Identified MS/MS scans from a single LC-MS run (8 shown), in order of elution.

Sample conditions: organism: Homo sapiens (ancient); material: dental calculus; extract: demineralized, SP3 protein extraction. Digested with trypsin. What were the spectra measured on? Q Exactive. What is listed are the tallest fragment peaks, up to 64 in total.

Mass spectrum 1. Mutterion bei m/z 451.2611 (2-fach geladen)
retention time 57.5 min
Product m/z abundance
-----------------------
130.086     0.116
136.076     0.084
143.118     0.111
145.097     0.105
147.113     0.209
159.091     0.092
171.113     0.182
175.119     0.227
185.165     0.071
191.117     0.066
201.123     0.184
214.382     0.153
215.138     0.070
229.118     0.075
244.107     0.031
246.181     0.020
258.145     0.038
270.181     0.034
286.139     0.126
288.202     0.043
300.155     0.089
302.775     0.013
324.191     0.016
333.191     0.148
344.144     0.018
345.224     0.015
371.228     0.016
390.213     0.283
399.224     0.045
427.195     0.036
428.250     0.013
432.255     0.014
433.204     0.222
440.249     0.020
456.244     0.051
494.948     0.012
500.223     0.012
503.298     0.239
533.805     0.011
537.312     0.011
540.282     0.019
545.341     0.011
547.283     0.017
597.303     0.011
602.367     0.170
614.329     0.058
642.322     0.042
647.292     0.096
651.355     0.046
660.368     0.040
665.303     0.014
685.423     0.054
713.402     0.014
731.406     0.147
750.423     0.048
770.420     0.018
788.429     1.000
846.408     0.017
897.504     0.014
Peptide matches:
- IGEVLGWK | 99%
Precursor mass error: +0.8 ppm | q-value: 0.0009
Marked peaks: 130.086 y(1)-NH3, 143.118 a(2), 147.113 y(1), 159.091 Imm-W, 171.113 b(2), 201.123 EV-CO internal, 229.118 EV internal, 244.107 GW internal, 270.181 VLG internal, 286.139 GEV internal, 300.155 b(3), 333.191 y(2), 371.228 a(4), 390.213 y(3), 399.224 b(4), 503.298 y(4), 602.367 y(5), 713.402 y(6)-H2O, 731.406 y(6), 770.420 y(7)-H2O, 788.429 y(7)

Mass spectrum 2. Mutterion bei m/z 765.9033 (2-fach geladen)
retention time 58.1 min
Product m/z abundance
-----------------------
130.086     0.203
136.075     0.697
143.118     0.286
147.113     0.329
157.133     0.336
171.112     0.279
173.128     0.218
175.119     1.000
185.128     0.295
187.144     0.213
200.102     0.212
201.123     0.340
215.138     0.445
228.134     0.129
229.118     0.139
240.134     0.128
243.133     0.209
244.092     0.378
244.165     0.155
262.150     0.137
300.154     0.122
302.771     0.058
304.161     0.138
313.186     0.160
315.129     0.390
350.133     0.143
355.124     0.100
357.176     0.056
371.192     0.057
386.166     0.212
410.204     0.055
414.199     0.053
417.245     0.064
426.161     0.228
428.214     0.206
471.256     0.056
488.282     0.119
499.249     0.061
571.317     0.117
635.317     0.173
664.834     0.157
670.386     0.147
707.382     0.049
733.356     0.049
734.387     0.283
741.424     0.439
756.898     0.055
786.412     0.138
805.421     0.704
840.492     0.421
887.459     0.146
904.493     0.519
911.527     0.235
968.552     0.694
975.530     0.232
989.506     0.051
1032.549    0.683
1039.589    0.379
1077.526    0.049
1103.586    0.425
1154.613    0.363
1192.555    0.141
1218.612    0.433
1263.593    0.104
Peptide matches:
- IAQDAGAVAVM(+15.99)ALER | 99%
Precursor mass error: +3.2 ppm | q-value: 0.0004
Marked peaks: 143.118 AV-CO internal, 157.133 a(2), 171.112 AV internal, 175.119 y(1), 185.128 b(2), 200.102 AQ internal, 215.138 LE-CO internal, 228.134 GAV internal, 243.133 LE internal, 244.092 QD internal, 304.161 y(2), 313.186 b(3), 315.129 AQD internal, 386.166 AQDA internal, 410.204 b(4)-H2O, 417.245 y(3), 428.214 b(4), 471.256 y(4)-NH3, 488.282 y(4), 499.249 b(5), 571.317 y(5)-CH4SO, 635.317 y(5), 664.834 y(13)-H2O(2+), 670.386 y(6)-CH4SO, 734.387 y(6), 741.424 y(7)-CH4SO, 756.898 parent-H2O(2+), 805.421 y(7), 840.492 y(8)-CH4SO, 887.459 y(8)-NH3, 904.493 y(8), 911.527 y(9)-CH4SO, 968.552 y(10)-CH4SO, 975.530 y(9), 1032.549 y(10), 1039.589 y(11)-CH4SO, 1103.586 y(11), 1154.613 y(12)-CH4SO, 1218.612 y(12)

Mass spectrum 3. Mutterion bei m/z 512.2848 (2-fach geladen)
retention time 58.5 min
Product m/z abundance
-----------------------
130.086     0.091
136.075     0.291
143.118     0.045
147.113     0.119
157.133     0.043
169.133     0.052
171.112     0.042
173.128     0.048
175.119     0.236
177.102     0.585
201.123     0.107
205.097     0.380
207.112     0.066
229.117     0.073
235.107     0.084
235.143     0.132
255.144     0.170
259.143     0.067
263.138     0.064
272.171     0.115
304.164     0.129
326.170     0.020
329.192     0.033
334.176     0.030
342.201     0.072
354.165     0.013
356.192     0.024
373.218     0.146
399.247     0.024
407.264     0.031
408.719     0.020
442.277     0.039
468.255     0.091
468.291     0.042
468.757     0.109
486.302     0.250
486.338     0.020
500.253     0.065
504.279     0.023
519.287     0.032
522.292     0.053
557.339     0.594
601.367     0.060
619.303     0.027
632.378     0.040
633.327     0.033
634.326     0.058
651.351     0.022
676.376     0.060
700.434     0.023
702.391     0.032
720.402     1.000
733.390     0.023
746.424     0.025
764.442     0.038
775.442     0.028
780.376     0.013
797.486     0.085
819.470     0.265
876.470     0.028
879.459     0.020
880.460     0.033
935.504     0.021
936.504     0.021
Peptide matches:
- GFVYALTPR | 99%
Precursor mass error: +0.1 ppm | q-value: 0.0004
Marked peaks: 136.075 Imm-Y, 175.119 y(1), 177.102 a(2), 205.097 b(2), 207.112 YA-CO internal, 235.107 YA internal, 235.143 y(4)-NH3(2+), 255.144 y(2)-NH3, 263.138 VY internal, 272.171 y(2), 304.164 b(3), 334.176 VYA internal, 356.192 y(3)-NH3, 373.218 y(3), 468.291 y(4)-H2O, 486.302 y(4), 557.339 y(5), 651.351 b(6), 702.391 y(6)-H2O, 720.402 y(6), 819.470 y(7)

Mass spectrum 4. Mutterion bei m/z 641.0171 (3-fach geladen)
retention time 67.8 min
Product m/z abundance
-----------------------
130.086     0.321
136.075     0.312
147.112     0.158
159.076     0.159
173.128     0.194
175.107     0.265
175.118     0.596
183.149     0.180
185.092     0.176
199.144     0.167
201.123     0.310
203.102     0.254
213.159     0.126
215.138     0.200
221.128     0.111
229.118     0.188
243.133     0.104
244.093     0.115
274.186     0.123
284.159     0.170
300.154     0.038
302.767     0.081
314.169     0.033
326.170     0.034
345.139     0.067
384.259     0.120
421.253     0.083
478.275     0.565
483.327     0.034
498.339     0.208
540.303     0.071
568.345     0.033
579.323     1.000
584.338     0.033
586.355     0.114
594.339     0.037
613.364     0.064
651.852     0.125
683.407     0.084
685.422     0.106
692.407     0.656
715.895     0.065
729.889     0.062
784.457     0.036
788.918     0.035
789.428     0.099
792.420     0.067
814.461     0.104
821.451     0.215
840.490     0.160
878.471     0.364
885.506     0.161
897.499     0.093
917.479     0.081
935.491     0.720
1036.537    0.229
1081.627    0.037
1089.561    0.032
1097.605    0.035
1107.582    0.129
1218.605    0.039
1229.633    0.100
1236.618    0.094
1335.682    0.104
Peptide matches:
- TTVGKVVEATGGELTGFVR | 99%
Precursor mass error: -1.1 ppm | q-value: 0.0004
Marked peaks: 159.076 TG internal, 173.128 TV-CO internal, 175.107 a(2), 175.118 y(1), 185.092 b(2)-H2O, 199.144 VV internal, 201.123 TV internal, 203.102 b(2), 215.138 LT internal, 229.118 VE internal, 243.133 EL internal, 244.093 GGE internal, 274.186 y(2), 284.159 b(3)-H2O, 300.154 VEA internal, 345.139 TGGE internal, 384.259 VGKV internal, 421.253 y(3), 478.275 y(4), 568.345 b(6)-H2O, 579.323 y(5), 586.355 b(6), 685.422 b(7), 692.407 y(6), 814.461 b(8), 821.451 y(7), 878.471 y(8), 885.506 b(9), 917.479 y(9)-H2O, 935.491 y(9), 1036.537 y(10), 1089.561 y(11)-H2O, 1107.582 y(11), 1218.605 y(12)-H2O, 1229.633 b(13), 1236.618 y(12), 1335.682 y(13)

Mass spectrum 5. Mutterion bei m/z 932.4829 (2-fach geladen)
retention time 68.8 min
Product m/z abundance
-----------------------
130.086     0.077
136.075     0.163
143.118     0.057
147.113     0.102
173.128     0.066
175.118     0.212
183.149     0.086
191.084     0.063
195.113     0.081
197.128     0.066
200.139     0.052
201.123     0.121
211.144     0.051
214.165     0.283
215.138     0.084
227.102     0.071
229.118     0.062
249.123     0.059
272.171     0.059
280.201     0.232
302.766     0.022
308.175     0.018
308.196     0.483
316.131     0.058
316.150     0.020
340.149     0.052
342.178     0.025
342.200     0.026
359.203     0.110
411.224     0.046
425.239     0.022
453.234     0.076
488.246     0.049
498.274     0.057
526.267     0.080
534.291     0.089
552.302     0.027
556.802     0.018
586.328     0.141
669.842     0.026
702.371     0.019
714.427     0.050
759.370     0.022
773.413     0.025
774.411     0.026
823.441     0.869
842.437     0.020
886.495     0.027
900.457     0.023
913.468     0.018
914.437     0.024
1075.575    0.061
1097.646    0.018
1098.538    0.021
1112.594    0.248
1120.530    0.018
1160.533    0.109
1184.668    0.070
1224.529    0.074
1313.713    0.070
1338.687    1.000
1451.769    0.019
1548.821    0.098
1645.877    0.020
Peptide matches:
- M(+15.99)APPIPEPEIATLEPSR | 98%
Precursor mass error: +3.5 ppm | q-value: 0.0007
Marked peaks: 175.118 y(1), 183.149 PI-CO internal, 191.084 a(2), 195.113 PP internal, 197.128 TL-H2O internal, 211.144 PI internal, 215.138 TL internal, 227.102 PE internal, 308.196 PPI internal, 316.131 b(3), 342.178 y(3)-NH3, 359.203 y(3), 411.224 PEIA internal, 488.246 y(4), 498.274 a(5), 526.267 b(5), 534.291 PPIPE internal, 556.802 y(10)(2+), 669.842 y(12)(2+), 702.371 y(6), 773.413 y(7), 823.441 y(15)(2+), 886.495 y(8), 1112.594 y(10), 1338.687 y(12), 1451.769 y(13), 1548.821 y(14), 1645.877 y(15)

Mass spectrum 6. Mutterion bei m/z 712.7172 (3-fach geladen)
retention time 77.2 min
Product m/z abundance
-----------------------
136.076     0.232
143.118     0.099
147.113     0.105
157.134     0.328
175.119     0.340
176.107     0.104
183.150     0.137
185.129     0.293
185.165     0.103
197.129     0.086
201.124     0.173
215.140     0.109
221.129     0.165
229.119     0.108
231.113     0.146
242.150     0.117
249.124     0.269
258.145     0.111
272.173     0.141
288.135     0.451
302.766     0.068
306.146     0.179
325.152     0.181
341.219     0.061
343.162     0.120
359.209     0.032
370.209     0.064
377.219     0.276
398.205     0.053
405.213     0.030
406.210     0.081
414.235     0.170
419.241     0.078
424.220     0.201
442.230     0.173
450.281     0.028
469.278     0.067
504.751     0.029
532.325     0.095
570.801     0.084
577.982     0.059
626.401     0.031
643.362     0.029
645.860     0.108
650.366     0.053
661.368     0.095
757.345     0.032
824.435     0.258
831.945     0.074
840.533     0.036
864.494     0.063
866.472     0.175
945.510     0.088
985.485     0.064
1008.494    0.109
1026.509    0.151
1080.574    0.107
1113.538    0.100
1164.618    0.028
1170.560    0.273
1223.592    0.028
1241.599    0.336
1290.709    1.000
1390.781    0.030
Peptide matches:
- FTGVPGSTVPLSETIEAFKR | 90%
Precursor mass error: +1.6 ppm | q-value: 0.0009
Marked peaks: 175.119 y(1), 221.129 a(2), 231.113 b(2)-H2O, 249.124 b(2), 258.145 TGV internal, 288.135 b(3)-H2O, 306.146 b(3), 343.162 PGST internal, 377.219 a(4), 405.213 b(4), 442.230 PGSTV internal, 450.281 y(3), 645.860 y(11)(2+), 650.366 y(5), 864.494 y(7), 866.472 y(16)(2+), 1080.574 y(9), 1290.709 y(11)

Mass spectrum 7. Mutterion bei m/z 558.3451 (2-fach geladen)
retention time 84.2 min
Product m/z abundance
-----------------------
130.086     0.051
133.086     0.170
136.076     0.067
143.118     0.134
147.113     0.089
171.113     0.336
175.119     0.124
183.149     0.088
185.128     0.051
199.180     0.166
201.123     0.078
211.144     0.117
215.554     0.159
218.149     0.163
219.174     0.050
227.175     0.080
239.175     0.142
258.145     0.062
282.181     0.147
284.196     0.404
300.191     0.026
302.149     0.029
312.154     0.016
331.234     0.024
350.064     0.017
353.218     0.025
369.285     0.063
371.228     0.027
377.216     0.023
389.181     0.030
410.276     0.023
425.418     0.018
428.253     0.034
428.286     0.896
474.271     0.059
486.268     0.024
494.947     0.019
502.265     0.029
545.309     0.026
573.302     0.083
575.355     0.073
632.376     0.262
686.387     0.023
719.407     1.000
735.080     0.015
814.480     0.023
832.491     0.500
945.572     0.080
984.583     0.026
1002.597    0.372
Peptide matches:
- IGLLSGFPLAK | 99%
Precursor mass error: +0.6 ppm | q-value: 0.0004
Marked peaks: 130.086 y(1)-NH3, 143.118 a(2), 147.113 y(1), 171.113 b(2), 183.149 PL-CO internal, 185.128 LA internal, 199.180 LL-CO internal, 201.123 y(2)-NH3, 211.144 PL internal, 218.149 y(2), 227.175 LL internal, 258.145 LSG internal, 282.181 PLA internal, 284.196 b(3), 302.149 GFP internal, 331.234 y(3), 371.228 GLLS internal, 389.181 SGFP internal, 410.276 y(4)-H2O, 428.286 y(4), 575.355 y(5), 632.376 y(6), 719.407 y(7), 814.480 y(8)-H2O, 832.491 y(8), 945.572 y(9), 984.583 y(10)-H2O, 1002.597 y(10)

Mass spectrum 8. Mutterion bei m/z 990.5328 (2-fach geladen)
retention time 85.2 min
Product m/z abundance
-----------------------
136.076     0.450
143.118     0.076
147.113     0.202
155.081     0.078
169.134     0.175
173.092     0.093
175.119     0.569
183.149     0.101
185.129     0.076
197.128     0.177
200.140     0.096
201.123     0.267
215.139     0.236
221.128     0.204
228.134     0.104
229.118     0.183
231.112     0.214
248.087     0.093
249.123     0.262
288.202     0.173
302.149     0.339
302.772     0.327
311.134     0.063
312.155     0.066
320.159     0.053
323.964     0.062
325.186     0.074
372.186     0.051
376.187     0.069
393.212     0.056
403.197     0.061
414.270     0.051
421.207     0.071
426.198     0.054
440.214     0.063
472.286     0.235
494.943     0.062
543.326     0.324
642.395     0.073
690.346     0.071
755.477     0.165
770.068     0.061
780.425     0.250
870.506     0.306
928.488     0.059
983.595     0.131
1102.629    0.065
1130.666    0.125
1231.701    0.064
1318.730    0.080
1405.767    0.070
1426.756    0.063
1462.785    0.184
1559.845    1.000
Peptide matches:
- FTATPGSSTFIDLVAPTVR | 90%
Precursor mass error: +7.4 ppm | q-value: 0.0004
Marked peaks: 155.081 PG internal, 173.092 TA internal, 175.119 y(1), 201.123 TV internal, 221.128 a(2), 229.118 ID internal, 231.112 b(2)-H2O, 249.123 b(2), 302.149 b(3)-H2O, 320.159 b(3), 376.187 FID internal, 393.212 a(4), 403.197 b(4)-H2O, 421.207 b(4), 472.286 y(4), 543.326 y(5), 642.395 y(6), 755.477 y(7), 780.425 y(15)(2+), 870.506 y(8), 983.595 y(9), 1130.666 y(10), 1231.701 y(11), 1318.730 y(12), 1405.767 y(13), 1462.785 y(14), 1559.845 y(15)